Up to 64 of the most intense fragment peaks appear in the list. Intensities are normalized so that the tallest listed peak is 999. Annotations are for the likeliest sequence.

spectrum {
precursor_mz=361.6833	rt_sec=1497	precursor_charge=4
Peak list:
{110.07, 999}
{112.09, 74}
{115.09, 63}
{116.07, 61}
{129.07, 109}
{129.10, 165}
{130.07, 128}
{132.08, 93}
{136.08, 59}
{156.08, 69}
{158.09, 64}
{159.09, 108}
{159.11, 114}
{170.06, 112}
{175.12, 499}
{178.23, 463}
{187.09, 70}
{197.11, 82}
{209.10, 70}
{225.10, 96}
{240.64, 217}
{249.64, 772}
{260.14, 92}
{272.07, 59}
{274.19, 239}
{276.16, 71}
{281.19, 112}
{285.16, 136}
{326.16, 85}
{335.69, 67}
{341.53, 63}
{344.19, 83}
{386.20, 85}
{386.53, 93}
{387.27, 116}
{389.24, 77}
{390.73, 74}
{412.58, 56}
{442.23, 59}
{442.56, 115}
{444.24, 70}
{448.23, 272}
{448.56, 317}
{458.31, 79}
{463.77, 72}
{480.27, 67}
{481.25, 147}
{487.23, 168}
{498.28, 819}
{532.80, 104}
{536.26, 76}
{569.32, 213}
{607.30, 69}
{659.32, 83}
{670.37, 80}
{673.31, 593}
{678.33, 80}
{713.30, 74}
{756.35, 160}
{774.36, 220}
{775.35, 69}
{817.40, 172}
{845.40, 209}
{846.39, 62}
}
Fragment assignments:
mz,ion
175.12,y1+
274.19,y2+
498.28,y4+
249.64,y4++
569.32,y5+
285.16,y5++
670.37,y6+
335.69,y6++
386.20,y11+++
448.23,y12+++
444.24,b3+
659.32,b6+
774.36,b7+
158.09,y1-NH3+
344.19,y3-NH3+
480.27,y4-H2O+
481.25,y4-NH3+
240.64,y4-H2O++
276.16,y5-H2O++
756.35,b7-H2O+
260.14,a2+
129.07,int(AG)
197.11,int(HS-CO)
209.10,int(AH)
225.10,int(HS)
110.07,imm. H
112.09,imm. R-NH3
159.09,imm. W
386.53,y11+++ isotope
448.56,y12+++ isotope
Candidate peptides:
  TWRAGSDTAHSVR | firm, 99%
Formula: C60H94N22O20
Calculated mass: 1442.7015 Da
Error: +1.8 ppm
Intensity explained: 61%
Bond coverage: 9 of 12
Observed mass: 1442.704 Da
Residues the ladder does not order: A4-S6, H10-S11

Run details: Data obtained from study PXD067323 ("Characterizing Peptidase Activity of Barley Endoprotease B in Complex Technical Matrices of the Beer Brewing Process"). The study covers Hordeum vulgare subsp. vulgare and Komagataella phaffii. The study characterises the cleavage specificity of recombinant barley endoprotease B, secreted by Komagataella phaffii, in four brewing matrices (raw barley, malt, wort and beer). Matrix extracts were incubated in triplicate with the enzyme or with water as a reference. Released peptides were analysed by peptidomics to derive cleavage motifs and gluten peptide hydrolysis. Barley, malt, wort and beer extracts buffer-exchanged (10 kDa), incubated with r-HvEPB or water (42 °C, 24 h), heat-inactivated; <10 kDa peptidome permeate collected, dried; LC-MS/MS on Orbitrap Fusion Lumos. The peptides went into the measurement without being digested by a protease. The measurements used Orbitrap Fusion Lumos as the mass spectrometer and HCD for fragmentation.